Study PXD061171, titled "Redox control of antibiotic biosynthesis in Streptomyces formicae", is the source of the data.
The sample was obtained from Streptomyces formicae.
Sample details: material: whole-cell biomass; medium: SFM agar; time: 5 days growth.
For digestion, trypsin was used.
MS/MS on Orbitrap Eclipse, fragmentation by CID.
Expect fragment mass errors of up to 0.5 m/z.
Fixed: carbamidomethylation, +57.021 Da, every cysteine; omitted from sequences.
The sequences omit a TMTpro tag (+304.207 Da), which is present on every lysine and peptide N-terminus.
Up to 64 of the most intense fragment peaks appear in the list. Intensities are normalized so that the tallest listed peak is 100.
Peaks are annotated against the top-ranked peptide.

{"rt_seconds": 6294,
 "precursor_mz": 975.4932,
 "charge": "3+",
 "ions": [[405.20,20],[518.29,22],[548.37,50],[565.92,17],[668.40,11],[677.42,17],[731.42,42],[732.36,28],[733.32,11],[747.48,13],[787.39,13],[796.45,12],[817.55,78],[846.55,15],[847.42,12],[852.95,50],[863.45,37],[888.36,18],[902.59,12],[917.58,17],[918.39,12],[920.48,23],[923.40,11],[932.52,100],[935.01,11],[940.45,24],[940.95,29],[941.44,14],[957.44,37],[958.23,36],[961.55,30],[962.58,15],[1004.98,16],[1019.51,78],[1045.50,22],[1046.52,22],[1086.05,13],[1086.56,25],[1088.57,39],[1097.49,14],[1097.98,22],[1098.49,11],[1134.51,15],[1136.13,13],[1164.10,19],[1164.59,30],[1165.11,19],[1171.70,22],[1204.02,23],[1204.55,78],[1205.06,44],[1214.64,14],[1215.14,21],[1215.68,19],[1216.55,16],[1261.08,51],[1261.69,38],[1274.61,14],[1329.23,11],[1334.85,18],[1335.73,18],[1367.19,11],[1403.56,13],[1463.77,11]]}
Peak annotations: b19++ at 1261.08, y6 at 731.42, b16-H2O++ at 1088.57, b6 at 961.55, b13++ at 940.95, b18++ at 1204.02, b16++ at 1097.98, b8 at 1171.70, y9 at 1045.50, y4 at 518.29, y3 at 405.20, b9 at 1334.85, b9 iso1 at 1335.73, y7 at 917.58, b15++ at 1004.98, b5 at 846.55, b6 iso1 at 962.58, y10-NH3 at 1214.64, y7 iso1 at 918.39, b10 at 1463.77
Suggested sequence: LVSIEDPLYEDDWAGWNVITER (high)
Mass error: +0.5 ppm; Matched intensity: 28%; Bonds covered: 10 of 21; Source protein: Enolase (eno, A0A291Q9C5); Residues: 279-300; Observed mass: 2923.458 Da; Specificity: one end was not made by the enzyme; Order not shown by the fragments: L1-E5, P7-L8, D11-W13, A14-G15, N17-V18, T20-R22